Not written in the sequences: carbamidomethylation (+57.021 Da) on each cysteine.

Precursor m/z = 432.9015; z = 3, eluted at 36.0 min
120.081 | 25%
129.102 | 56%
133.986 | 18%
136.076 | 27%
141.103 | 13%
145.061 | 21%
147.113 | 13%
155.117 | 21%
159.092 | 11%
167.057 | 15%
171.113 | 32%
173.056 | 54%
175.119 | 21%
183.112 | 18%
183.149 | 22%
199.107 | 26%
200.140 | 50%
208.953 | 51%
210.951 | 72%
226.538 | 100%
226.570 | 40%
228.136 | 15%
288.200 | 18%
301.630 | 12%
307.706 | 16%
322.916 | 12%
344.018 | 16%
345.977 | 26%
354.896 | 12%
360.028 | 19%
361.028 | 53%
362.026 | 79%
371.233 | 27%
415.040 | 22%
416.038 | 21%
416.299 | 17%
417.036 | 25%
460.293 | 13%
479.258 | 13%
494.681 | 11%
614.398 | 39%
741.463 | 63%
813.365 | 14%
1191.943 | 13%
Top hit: DGANPTPLDKLR 0.90
Theoretical neutral mass: 1295.6834 Da | Explained intensity: 21% | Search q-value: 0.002 | Protein match: SLY1 protein (FOMPIDRAFT_100248, S8FTQ7) | Precursor neutral mass: 1295.683 Da
Identified fragments:
175.119,y1+
288.200,y2+
416.299,y3+
741.463,y6+
371.233,y6++
173.056,b2+
200.140,y3-NH3++
145.061,a2+

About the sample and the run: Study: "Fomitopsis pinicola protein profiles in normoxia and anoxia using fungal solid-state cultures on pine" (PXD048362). The biological material was derived from Fomitopsis pinicola. The protease here was trypsin. Measured on Orbitrap Exploris 480.